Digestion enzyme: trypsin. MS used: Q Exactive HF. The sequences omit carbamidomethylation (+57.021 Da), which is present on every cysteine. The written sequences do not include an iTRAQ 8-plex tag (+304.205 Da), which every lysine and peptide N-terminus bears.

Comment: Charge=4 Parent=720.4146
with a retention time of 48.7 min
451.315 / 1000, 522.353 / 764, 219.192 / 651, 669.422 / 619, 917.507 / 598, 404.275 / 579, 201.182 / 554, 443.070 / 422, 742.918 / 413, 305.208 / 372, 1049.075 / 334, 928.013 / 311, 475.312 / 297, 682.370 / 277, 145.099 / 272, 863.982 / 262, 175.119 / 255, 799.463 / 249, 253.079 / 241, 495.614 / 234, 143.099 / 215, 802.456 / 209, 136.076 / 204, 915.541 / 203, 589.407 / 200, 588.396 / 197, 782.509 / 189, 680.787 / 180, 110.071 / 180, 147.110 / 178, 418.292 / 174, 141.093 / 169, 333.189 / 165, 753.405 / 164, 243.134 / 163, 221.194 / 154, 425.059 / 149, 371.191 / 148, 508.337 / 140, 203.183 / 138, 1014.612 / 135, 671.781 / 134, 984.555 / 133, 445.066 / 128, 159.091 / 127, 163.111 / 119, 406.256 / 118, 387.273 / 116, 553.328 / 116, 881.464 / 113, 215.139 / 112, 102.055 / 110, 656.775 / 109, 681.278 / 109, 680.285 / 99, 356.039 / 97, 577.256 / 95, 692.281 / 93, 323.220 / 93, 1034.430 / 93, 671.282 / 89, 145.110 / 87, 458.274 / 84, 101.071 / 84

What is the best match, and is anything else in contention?
TFEAQGNKIEQLEIFAK
Est. probability: 99%

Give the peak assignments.
Imm-Q = 101.071; Imm-E = 102.055; internal-IEQ = 371.191; b1+ = 406.256; y1+ = 451.315; y2+ = 522.353; b2+ = 553.328; y3+ = 669.422; b3+ = 682.370; b8++ = 742.918; b4+ = 753.405; y4+ = 782.509; b9++ = 799.463; b10++ = 863.982; b5+ = 881.464; b11++ = 928.013; b12++ = 984.555; b13++ = 1049.075

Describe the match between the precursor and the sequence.
The theoretical value, m/z 720.4165, yields a relative error of -2.6 ppm.

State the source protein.
Putative spectrin beta chain, non-erythrocytic 2 isoform X1 (C7M84_022168, A0A423U7J3), residues 2569 to 2585; it is shared, with other genes numbering 1.